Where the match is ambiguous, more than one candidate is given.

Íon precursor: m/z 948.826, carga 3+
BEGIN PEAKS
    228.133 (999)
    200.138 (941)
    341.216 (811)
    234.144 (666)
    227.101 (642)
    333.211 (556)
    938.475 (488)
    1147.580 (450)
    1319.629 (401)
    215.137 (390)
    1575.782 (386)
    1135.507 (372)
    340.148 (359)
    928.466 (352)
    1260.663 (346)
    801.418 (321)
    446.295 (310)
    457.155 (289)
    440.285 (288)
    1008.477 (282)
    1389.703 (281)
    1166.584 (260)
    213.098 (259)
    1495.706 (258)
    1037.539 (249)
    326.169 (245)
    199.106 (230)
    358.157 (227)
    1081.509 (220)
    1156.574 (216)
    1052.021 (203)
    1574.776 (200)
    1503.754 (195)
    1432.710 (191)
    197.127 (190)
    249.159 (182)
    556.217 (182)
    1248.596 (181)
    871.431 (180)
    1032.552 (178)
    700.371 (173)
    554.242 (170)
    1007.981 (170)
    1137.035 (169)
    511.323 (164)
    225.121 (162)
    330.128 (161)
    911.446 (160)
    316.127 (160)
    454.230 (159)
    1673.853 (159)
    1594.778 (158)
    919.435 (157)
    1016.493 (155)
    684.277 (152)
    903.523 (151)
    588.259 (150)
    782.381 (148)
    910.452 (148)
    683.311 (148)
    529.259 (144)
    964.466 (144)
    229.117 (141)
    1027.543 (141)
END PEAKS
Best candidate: [Carbamidomethyl]-GILVASDSGAVELWELDENETLIVSK
Reliability: moderate, 70%
Measured neutral mass: 2843.456 Da
Interpreted peaks:
200.14	a2
215.14	y4-NH3++
228.13	b2
229.12	int(VE)
234.14	y2
316.13	int(WE)
333.21	y3
340.15	int(ELD-H2O)
341.22	b3
358.16	int(ELD)
440.29	b4
446.30	y4
511.32	b5
910.45	b10-H2O
928.47	b10
1027.54	b11
1032.55	y9
1147.58	y10
1156.57	b12
1260.66	y11
1389.70	y12
1575.78	y13

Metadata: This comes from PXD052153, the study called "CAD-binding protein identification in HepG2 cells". Source organism: Homo sapiens. Protein cleavage by trypsin. How were the spectra acquired? On Q Exactive, using HCD.